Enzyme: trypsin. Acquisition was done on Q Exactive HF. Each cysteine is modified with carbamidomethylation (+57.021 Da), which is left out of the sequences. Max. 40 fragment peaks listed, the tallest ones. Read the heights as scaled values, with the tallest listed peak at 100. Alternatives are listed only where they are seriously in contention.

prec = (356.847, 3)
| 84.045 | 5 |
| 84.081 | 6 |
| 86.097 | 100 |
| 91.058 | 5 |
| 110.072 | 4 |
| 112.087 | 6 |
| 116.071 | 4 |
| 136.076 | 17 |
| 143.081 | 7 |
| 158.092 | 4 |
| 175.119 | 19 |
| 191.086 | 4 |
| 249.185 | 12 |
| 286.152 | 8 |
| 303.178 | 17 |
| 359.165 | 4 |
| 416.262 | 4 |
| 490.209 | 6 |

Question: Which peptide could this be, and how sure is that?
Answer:
1) SMRDYIQR - 99%

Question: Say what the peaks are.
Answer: 84.045 Q-NH3 immonium; 86.097 L/I immonium; 112.087 R-NH3 immonium; 136.076 Y immonium; 158.092 y1-NH3; 175.119 y1; 191.086 a2; 286.152 y2-NH3; 303.178 y2; 416.262 y3; 490.209 b4